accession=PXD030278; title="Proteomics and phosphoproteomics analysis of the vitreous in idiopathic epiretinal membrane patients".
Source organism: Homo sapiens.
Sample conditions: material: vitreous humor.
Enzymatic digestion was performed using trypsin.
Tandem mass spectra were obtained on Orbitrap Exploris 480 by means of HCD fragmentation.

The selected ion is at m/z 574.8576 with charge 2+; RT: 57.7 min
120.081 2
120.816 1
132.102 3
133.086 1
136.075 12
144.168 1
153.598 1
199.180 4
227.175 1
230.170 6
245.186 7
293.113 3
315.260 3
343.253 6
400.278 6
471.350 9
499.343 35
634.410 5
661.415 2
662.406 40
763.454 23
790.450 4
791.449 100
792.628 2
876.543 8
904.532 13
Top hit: [TMT6plex]-LGVYELLL (near certain)
Mods: a TMT 6/10/11-plex tag on the N-terminus | Monoisotopic mass: 1147.7056 Da | Precursor error: -4.3 ppm | Bonds covered: 7 of 7 | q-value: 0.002 | From protein: Inter-alpha-trypsin inhibitor heavy chain H4 (ITIH4, Q14624) | Residues: 154-161 | Species: Homo sapiens | Order not shown by the fragments: none
Interpreted peaks: 791.449 (b5+), 662.406 (b4+), 499.343 (b3+), 763.454 (a5+), 904.532 (b6+), 136.075 (imm Y), 471.350 (a3+), 876.543 (a6+), 245.186 (y2+), 400.278 (b2+), 230.170 (intact tag), 343.253 (b1+), 634.410 (a4+), 132.102 (y1+), 293.113 (YE internal), 315.260 (a1+), 227.175 (y2-H2O+)